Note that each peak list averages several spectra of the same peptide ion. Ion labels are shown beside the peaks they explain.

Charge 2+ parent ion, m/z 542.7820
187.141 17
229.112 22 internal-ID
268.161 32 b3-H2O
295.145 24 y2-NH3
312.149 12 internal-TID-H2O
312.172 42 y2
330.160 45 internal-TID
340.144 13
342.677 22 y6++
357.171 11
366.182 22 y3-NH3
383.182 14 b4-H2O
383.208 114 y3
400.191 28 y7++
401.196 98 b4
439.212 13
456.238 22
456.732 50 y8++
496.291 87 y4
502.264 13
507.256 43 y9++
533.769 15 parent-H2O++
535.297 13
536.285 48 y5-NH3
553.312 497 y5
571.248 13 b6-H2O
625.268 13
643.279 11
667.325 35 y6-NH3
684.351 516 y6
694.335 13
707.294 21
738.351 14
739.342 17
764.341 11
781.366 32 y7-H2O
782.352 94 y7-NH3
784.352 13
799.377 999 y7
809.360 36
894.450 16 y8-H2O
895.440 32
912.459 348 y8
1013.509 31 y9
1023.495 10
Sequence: ATIDMGLAHR [confident]
Molecular formula: C45H77N15O14S
Explained intensity: 92%
Order not fixed by the main ion series: H9-R10

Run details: Sampled organism(s): Zea mays. For these spectra the fragmentation method was CID.